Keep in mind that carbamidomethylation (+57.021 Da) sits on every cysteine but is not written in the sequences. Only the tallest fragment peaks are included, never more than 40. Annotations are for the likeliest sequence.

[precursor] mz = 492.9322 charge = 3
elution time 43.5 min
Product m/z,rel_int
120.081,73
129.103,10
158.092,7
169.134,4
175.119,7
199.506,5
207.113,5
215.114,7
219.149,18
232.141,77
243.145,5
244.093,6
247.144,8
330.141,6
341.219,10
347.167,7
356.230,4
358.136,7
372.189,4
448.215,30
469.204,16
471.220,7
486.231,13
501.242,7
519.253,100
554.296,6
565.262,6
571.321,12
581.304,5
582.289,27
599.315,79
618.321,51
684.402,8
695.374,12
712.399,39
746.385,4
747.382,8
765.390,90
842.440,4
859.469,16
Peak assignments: 175.119 is y1 +R, 232.141 is y2 +G, 347.167 is y3 +D, 448.215 is y4 +T, 519.253 is y5 +A, 618.321 is y6 +V, 765.390 is y7 +F, 243.145 is b2 +KN, 372.189 is b3 +E, 486.231 is b4 +N, 599.315 is b5 +L, 712.399 is b6 +I, 859.469 is b7 +F, 158.092 is y1-17, 215.114 is y2-17, 330.141 is y3-17, 501.242 is y5-18, 747.382 is y7-18, 469.204 is b4-17, 581.304 is b5-18, 582.289 is b5-17, 695.374 is b6-17, 842.440 is b7-17, 571.321 is a5, 684.402 is a6, 219.149 is internal FV-28, 244.093 is internal NE, 247.144 is internal FV, 341.219 is internal NLI, 358.136 is internal NEN, 471.220 is internal NENL, 120.081 is F immonium
Ranking: {"KNENLIFVATDGR": "high, 99%"}
PTMs: none
Chemical formula: C64H105N19O21
Calculated monoisotopic mass: 1475.7732 Da
Error: +1.0 ppm
Explained intensity: 95%
Bond coverage: 11 of 12
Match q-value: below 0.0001

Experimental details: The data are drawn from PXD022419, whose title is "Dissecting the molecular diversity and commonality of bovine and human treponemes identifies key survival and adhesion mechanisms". Sample conditions: organism: Treponema phagedenis; material: cell pellet. Cleaved with trypsin. Acquisition instrument: Q Exactive.